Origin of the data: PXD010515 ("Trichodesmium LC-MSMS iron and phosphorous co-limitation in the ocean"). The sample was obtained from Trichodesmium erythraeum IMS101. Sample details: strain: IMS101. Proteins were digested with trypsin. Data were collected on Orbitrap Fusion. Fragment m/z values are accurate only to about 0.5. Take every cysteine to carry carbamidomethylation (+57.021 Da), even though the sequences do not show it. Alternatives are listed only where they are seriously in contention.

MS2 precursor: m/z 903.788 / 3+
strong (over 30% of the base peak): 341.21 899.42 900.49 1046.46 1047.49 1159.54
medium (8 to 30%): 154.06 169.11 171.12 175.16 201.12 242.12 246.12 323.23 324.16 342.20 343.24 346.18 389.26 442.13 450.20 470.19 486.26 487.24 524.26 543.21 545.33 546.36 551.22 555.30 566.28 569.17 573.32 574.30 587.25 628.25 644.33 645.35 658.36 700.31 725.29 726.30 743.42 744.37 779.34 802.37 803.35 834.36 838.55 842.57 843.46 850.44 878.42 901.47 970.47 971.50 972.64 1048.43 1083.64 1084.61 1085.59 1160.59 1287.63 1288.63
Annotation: 175.16 = y1; 545.33 = y4; 802.37 = y6; 899.42 = y7; 450.20 = y7 2+; 1046.46 = y8; 1159.54 = y9; 1287.63 = y10; 644.33 = y10 2+; 242.12 = b3; 389.26 = b4; 587.25 = b6-NH3; 700.31 = b7-NH3; 803.35 = a8; 900.49 = y7 isotope; 1047.49 = y8 isotope; 1160.59 = y9 isotope; 1288.63 = y10 isotope
Suggested sequence: GSPFTNINYTVDLQIFPQEQLER (0.90)
Modified residues: none | Theoretical neutral mass: 2708.3446 Da | Matched intensity: 43% | Cleavages seen: 9 of 22 | Source protein: 60 kDa inner membrane insertion protein (Tery_4710, Q10VQ1) | Residues: 117-139 | Organism: Trichodesmium erythraeum | Precursor neutral mass: 2708.342 Da | Residues the ladder does not order: G1-P3, T5-L13, Q18-E19, Q20-E22